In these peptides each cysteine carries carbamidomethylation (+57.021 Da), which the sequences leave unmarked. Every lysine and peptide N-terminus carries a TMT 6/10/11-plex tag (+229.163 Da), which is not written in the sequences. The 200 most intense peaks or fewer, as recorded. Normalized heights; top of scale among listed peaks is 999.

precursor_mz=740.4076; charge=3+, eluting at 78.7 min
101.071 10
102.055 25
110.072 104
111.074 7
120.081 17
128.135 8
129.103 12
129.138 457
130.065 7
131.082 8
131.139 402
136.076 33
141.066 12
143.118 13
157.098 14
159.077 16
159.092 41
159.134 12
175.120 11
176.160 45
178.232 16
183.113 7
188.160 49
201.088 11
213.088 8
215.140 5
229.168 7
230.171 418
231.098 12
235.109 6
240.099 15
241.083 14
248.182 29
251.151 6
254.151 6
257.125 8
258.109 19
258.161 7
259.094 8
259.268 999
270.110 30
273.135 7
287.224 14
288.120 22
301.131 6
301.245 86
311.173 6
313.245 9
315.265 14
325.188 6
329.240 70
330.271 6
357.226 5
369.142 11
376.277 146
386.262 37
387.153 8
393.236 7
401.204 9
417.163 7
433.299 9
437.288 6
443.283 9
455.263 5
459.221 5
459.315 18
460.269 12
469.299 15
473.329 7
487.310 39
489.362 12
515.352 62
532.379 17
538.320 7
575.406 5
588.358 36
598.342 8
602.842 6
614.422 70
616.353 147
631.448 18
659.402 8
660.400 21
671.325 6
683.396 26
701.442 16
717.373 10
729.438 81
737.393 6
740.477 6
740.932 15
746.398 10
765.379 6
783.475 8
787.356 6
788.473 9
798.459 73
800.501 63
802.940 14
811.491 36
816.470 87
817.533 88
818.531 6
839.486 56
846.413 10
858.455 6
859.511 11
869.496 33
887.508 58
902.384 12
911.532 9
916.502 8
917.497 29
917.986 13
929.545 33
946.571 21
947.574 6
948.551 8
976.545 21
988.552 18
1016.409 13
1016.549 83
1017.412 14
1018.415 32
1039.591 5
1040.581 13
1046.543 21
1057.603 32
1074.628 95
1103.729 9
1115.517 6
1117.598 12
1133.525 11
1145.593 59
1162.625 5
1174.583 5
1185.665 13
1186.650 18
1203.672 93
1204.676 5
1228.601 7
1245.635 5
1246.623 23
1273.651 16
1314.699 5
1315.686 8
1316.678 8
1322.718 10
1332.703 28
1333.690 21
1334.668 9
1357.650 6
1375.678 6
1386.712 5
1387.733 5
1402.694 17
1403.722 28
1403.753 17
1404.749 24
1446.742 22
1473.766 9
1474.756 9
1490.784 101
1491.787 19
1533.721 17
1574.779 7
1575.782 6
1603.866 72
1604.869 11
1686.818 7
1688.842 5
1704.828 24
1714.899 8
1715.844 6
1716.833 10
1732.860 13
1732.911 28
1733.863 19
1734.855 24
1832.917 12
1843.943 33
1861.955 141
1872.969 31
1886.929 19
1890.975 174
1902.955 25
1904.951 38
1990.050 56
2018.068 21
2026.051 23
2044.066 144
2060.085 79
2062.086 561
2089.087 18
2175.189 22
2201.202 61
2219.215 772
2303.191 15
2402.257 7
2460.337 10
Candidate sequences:
1. VGTELSAEEQEWVRK	0.99
Modifications: only the fixed ones; Chemical formula: C92[13C]8H161N23[15N]2O31; Precursor mass error: +0.5 ppm; Explained intensity: 55%; Organism: Bacillus subtilis; Precursor neutral mass: 2218.201 Da; Residues the ladder does not order: none
Peaks accounted for:
376.28: y1
532.38: y2
631.45: y3
817.53: y4
946.57: y5
1074.63: y6
1203.67: y7
1403.75: y9
1490.78: y10
1603.87: y11
1732.91: y12
1890.98: y14
329.24: b1
386.26: b2
487.31: b3
616.35: b4
729.44: b5
816.47: b6
887.51: b7
1016.55: b8
1145.59: b9
1273.65: b10
1402.69: b11
1843.94: b14
515.35: y2-NH3
614.42: y3-NH3
800.50: y4-NH3
929.55: y5-NH3
1057.60: y6-NH3
1185.67: y7-H2O
1186.65: y7-NH3
1314.70: y8-H2O
1315.69: y8-NH3
1473.77: y10-NH3
1714.90: y12-H2O
858.46: y12-NH3++
1872.97: y14-H2O
469.30: b3-H2O
598.34: b4-H2O
798.46: b6-H2O
869.50: b7-H2O
301.25: a1
459.32: a3
588.36: a4
701.44: a5
788.47: a6
859.51: a7
988.55: a8
1117.60: a9
2219.22: parent
270.11: GTE-H2O internal
288.12: GTE internal
369.14: EEQ-H2O internal
387.15: EEQ internal
401.20: GTEL internal
417.16: SAEE internal
101.07: imm Q
102.06: imm E
159.09: imm W
230.17: tag ion
128.14: reporter
129.14: reporter
131.14: reporter
818.53: y4 isotope
947.57: y5 isotope
1204.68: y7 isotope
1316.68: y8-NH3 isotope
1404.75: y9 isotope
1491.79: y10 isotope
1604.87: y11 isotope

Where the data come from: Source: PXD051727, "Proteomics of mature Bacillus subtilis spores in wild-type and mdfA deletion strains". Sample from Bacillus subtilis PY79. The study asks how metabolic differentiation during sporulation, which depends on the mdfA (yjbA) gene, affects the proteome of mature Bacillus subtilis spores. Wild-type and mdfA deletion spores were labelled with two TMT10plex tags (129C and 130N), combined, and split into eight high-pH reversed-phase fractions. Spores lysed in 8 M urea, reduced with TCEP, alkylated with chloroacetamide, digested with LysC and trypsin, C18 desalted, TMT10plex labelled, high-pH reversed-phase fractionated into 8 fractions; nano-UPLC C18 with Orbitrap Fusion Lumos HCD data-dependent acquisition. The sample: strain: PY79; material: mature spores; extract: high pH reversed-phase peptide fraction; fraction: 3. The proteins underwent trypsin digestion.